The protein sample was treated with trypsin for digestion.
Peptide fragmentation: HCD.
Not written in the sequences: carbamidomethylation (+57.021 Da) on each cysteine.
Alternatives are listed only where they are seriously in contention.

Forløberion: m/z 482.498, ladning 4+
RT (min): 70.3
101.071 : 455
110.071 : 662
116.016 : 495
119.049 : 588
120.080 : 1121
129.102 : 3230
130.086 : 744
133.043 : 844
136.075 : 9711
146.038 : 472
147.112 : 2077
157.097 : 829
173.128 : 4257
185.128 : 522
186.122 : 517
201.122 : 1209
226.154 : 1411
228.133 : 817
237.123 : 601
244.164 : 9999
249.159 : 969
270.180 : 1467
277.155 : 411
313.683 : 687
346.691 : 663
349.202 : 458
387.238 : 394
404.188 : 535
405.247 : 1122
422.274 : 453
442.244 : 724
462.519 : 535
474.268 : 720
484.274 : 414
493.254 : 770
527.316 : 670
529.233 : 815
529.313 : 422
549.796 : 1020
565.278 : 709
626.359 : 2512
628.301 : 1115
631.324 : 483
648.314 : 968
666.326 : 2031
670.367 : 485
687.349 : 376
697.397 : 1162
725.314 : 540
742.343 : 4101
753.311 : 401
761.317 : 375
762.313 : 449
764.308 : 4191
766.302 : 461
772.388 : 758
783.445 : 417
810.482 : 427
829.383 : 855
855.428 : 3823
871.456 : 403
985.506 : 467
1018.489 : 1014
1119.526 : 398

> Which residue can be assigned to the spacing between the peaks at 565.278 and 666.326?
The observed gap, 101.048, agrees with the residue mass of threonine (T), 101.048.

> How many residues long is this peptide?
A total of 15 residues.

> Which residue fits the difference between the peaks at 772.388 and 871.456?
The peaks are 99.068 apart, matching valine (V) with residue mass 99.068.

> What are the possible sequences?
KYICTYINVQERDPK
Chance of being right: 0.99

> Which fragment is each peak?
101.071 imm. Q, 129.102 y1-H2O, 130.086 y1-NH3, 133.043 imm. C(cam), 136.075 imm. Y, 147.112 y1, 226.154 y2-H2O, 244.164 y2, 387.238 b3-H2O, 405.247 b3, 493.254 y8^2+, 529.233 int. QERD, 549.796 y9^2+, 565.278 b4, 631.324 y10^2+, 648.314 b5-H2O, 666.326 b5, 772.388 y6, 829.383 b6, 871.456 y7, 985.506 y8

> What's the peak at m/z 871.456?
m/z 871.456 is assigned as y7, that is, the last 7 residues (VQERDPK), charge 1+.

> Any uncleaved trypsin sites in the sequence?
The missed-cleavage count is 2, with no cut after K1 and R12.

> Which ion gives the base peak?
At m/z 244.164: y2, corresponding to the last 2 residues (PK), charge 1+.